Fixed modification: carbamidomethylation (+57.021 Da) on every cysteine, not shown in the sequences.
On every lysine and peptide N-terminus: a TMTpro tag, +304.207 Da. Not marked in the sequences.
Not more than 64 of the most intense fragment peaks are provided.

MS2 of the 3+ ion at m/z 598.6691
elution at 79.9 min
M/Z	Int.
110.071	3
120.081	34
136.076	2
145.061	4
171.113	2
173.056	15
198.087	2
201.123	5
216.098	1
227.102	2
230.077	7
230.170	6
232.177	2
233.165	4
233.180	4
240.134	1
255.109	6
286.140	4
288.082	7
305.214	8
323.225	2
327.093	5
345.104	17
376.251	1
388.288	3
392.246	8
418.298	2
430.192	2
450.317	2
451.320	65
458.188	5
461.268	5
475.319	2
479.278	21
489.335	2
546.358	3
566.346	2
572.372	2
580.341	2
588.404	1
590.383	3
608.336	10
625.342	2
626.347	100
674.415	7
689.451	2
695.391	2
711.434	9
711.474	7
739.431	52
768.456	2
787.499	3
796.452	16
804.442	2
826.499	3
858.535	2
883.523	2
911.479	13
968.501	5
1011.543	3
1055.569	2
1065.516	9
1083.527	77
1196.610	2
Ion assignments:
- 451.320: y1 +K
- 711.474: y3 +IF
- 826.499: y4 +D
- 883.523: y5 +G
- 1055.569: y7 +GD
- 392.246: b1 +S
- 479.278: b2 +S
- 626.347: b3 +F
- 739.431: b4 +I
- 796.452: b5 +G
- 911.479: b6 +D
- 968.501: b7 +G
- 1083.527: b8 +D
- 1196.610: b9 +I
- 461.268: b2-H2O
- 608.336: b3-H2O
- 1065.516: b8-H2O
- 711.434: a4
- 768.456: a5
- 145.061: int GD-CO
- 171.113: int IG
- 173.056: int GD
- 230.077: int GDG
- 286.140: int IGD
- 288.082: int DGD
- 345.104: int GDGD
- 120.081: imm. F
- 305.214: intact tag
Potential peptides:
* SSFIGDGDIFK (prob. 0.99)
Precursor mass error: -0.1 ppm
Share of listed intensity explained: 84%
Bonds covered: 10 of 10
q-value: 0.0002
Observed mass: 1792.985 Da

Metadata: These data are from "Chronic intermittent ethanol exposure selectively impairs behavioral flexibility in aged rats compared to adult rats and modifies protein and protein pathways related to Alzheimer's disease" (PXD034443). Source species: Rattus norvegicus. Recorded for this sample: material: hippocampus; time: aged (70 weeks old at start); tmt mix: ethanol gavage and water gavage rats; fraction: 17. The protease used was trypsin. Run on Q Exactive HF.